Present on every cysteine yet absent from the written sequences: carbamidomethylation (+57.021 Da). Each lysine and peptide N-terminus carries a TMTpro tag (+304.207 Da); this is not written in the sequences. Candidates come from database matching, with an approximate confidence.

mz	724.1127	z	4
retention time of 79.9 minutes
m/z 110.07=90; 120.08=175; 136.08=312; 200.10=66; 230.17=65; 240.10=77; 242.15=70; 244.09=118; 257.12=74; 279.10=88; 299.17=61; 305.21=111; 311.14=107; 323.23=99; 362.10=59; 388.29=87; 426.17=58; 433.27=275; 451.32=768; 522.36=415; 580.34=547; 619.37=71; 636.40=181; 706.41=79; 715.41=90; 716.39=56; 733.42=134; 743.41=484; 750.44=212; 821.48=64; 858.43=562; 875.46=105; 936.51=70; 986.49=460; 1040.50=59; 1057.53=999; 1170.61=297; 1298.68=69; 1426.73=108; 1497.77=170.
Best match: QFYDQALQQAVMDDDANNAK
ID confidence: confident, 99%
Elemental formula: C112[13C]14H195N29[15N]4O42S
Mass error: +0.3 ppm
Explained intensity: 90%
Backbone bonds with an ion: 16 of 19
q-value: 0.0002
Measured neutral mass: 2892.422 Da
Residues the ladder does not order: V11-D14
Explained peaks:
451.32 y1
522.36 y2
636.40 y3
750.44 y4
821.48 y5
936.51 y6
433.27 b1
580.34 b2
743.41 b3
858.43 b4
986.49 b5
1057.53 b6
1170.61 b7
1298.68 b8
1426.73 b9
1497.77 b10
619.37 y3-NH3
733.42 y4-NH3
1040.50 b6-NH3
715.41 a3
200.10 QA internal
242.15 LQ internal
244.09 DQ internal
257.12 QQ internal
279.10 YD internal
299.17 QAV internal
362.10 MDD internal
426.17 FYD internal
120.08 immonium F
136.08 immonium Y
305.21 intact tag

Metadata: Source organism: Rattus norvegicus. Experimental condition: material: hippocampus; time: aged (70 weeks old at start); tmt mix: ethanol gavage and water gavage rats; fraction: 20. The digesting enzyme was trypsin. Acquisition instrument: Q Exactive HF.